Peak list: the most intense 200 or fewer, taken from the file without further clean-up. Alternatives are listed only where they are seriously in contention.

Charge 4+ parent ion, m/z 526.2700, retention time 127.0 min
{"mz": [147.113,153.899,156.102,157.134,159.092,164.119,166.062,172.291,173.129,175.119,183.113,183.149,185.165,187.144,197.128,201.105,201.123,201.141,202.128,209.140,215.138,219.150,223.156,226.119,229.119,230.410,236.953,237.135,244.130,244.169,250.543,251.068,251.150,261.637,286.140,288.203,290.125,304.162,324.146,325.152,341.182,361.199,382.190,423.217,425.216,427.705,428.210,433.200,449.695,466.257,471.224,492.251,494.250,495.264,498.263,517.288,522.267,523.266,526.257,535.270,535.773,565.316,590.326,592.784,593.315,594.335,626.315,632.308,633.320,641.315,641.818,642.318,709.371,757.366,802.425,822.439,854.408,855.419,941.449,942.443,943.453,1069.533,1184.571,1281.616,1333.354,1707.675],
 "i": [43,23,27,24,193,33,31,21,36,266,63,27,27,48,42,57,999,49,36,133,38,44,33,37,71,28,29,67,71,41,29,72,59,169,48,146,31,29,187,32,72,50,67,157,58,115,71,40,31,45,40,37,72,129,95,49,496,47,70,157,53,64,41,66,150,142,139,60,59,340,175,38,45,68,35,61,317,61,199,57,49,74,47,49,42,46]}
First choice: DLGIWHVPN(deam)KSPMQHWR, probability 90%
Modifications: deamidation on N9; Formula: C96H140N28O24S; Precursor mass error: +9.2 ppm; Explained intensity: 60%
Identified fragments: {"159.092": "imm(W)", "175.119": "y1", "197.128": "int VP", "201.123": "a2", "202.128": "a2 iso1", "209.140": "int HV-CO", "229.119": "b2", "237.135": "int HV", "244.130": "int N(deam)K", "286.140": "b3", "324.146": "int WH", "325.152": "int WH iso1", "341.182": "int PN(deam)K", "361.199": "y2", "423.217": "int WHV", "427.705": "y6++", "428.210": "y6++ iso1", "471.224": "y7++", "494.250": "int GIWH", "498.263": "y3", "535.270": "y8++", "535.773": "y8++ iso1", "592.784": "y9++", "626.315": "y4", "632.308": "y10-H2O++", "641.315": "y10++", "641.818": "y10++ iso1", "642.318": "y10++ iso2", "757.366": "y5", "854.408": "y6", "855.419": "y6 iso1", "941.449": "y7", "1069.533": "y8", "1184.571": "y9", "1281.616": "y10"}

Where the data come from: The biological source of the sample is Homo sapiens. Conditions of this sample: material: colon mucosa biopsy (sigmoid); clinical group: healthy control; method: nanoLC C18, Q Exactive Plus, positive DDA, label-free. Proteolytic enzyme: trypsin. Spectra were acquired by HCD fragmentation.